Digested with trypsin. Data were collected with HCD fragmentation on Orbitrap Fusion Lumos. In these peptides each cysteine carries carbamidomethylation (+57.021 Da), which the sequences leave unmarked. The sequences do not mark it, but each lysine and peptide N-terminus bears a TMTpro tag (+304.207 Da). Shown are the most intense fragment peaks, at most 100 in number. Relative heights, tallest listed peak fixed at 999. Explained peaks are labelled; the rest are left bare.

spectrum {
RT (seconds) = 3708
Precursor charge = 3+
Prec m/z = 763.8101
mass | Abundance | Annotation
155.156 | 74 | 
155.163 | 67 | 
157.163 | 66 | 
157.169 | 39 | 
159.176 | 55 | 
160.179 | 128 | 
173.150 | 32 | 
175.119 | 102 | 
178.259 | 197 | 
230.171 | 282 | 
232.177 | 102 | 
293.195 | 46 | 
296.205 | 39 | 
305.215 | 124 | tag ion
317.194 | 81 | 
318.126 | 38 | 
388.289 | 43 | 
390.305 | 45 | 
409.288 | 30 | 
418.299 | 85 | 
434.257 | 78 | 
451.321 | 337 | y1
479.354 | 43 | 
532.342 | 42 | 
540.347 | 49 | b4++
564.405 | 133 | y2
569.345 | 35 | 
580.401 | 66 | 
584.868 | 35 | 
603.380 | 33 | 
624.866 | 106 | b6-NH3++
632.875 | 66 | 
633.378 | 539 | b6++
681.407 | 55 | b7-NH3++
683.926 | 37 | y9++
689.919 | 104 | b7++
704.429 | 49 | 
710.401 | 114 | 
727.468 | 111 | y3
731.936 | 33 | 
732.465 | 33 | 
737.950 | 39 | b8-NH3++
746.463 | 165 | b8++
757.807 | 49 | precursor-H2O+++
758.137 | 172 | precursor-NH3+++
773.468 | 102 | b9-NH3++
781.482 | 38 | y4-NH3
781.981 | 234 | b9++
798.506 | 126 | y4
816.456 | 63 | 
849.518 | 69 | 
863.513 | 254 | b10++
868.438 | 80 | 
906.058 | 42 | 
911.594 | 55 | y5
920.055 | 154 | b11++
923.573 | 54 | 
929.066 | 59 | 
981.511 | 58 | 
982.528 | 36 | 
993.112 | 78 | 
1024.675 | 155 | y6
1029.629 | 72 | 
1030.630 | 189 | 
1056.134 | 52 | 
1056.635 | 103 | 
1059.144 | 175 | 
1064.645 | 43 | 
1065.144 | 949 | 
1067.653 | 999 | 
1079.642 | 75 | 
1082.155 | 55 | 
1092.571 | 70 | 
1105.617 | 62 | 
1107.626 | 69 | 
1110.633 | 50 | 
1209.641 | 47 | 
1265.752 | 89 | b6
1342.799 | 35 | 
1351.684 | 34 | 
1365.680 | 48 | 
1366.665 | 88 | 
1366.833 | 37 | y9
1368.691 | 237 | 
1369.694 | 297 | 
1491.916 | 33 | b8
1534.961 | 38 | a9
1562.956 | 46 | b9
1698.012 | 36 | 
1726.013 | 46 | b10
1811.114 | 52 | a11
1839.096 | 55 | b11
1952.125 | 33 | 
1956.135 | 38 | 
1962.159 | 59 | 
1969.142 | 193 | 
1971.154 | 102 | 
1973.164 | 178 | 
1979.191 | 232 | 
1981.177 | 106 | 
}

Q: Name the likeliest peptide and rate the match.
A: {"KGERADLIAYLK": 0.99}

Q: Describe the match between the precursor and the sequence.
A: The m/z should be 763.8085 in theory, so the error is +2.0 ppm.

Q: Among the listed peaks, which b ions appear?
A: b4, b6, b7, b8, b9, b10 and b11.